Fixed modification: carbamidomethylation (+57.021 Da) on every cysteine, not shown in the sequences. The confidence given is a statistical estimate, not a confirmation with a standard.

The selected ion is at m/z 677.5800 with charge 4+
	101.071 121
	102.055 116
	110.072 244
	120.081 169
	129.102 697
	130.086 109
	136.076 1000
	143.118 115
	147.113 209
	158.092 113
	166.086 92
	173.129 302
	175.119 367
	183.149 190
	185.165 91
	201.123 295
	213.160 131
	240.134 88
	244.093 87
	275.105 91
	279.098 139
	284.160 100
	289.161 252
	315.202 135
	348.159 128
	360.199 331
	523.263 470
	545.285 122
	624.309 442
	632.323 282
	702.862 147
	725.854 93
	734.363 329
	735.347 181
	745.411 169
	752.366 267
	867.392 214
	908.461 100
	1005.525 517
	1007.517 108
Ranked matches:
- VLVHEGKQVM[Oxidation]ADSGPIYDQTYAGGR	fairly high, 90%
Calculated mass: 2706.3072 Da; Mass error: -6.0 ppm; Intensity explained: 55%; Source protein: Thrombospondin-2 (THBS2, P35442); Location: 1125-1149; Species: Homo sapiens; Order not shown by the fragments: V1-L2, V3-G14, P15-Y17
Assignments: y1 175.119 | y3 289.161 | y4 360.199 | y5 523.263 | y6 624.309 | y7 752.366 | y8 867.392 | b2 213.160 | b14++ 734.363 | y1-NH3 158.092 | y7-NH3 735.347 | b14-NH3++ 725.854 | a2 185.165 | DQ internal 244.093 | YD internal 279.098 | immonium Q 101.071 | immonium E 102.055 | immonium H 110.072 | immonium Y 136.076

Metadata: Sample from Homo sapiens. Recorded for this sample: material: primary fibroblasts; treatment: interleukin 1-beta; extract: cytoplasmic fraction; method: Q Exactive, data-dependent, label-free. Proteins were cut into peptides with trypsin. Method used for fragmentation: HCD.